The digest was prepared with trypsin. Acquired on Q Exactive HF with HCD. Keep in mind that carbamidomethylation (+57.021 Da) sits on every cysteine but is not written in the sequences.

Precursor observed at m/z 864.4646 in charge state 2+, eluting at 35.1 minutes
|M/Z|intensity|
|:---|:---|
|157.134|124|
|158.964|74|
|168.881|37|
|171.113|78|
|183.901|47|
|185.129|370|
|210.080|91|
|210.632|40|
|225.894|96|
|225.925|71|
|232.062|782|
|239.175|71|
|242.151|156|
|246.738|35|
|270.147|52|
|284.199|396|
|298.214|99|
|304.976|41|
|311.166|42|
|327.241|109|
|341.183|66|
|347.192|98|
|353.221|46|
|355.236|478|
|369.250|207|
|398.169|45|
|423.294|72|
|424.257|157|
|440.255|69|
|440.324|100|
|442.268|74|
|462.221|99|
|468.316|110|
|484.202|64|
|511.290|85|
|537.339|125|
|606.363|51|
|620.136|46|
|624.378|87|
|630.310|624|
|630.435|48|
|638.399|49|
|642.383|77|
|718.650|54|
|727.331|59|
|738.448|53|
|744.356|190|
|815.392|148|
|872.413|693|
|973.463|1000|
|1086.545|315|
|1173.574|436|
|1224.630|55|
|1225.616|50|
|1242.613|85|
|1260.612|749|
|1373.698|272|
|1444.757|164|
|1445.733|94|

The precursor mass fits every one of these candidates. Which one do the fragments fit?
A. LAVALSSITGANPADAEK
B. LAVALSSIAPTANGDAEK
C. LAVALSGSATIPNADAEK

Result: A, LAVALSSITGANPADAEK. Series b and y, matched ions: 16 for A, 12 for B and 10 for C.

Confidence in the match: firm
Peaks accounted for: 157.134 (a2), 171.113 (internal AV), 185.129 (b2), 242.151 (internal AVA), 284.199 (b3), 327.241 (a4), 347.192 (y3), 355.236 (b4), 398.169 (internal NPAD), 440.324 (a5), 462.221 (y4), 468.316 (b5), 484.202 (internal PADAE), 537.339 (b6-H2O), 624.378 (b7-H2O), 630.310 (y6), 642.383 (b7), 727.331 (y7-NH3), 744.356 (y7), 815.392 (y8), 872.413 (y9), 973.463 (y10), 1086.545 (y11), 1173.574 (y12), 1242.613 (y13-H2O), 1260.612 (y13), 1373.698 (y14)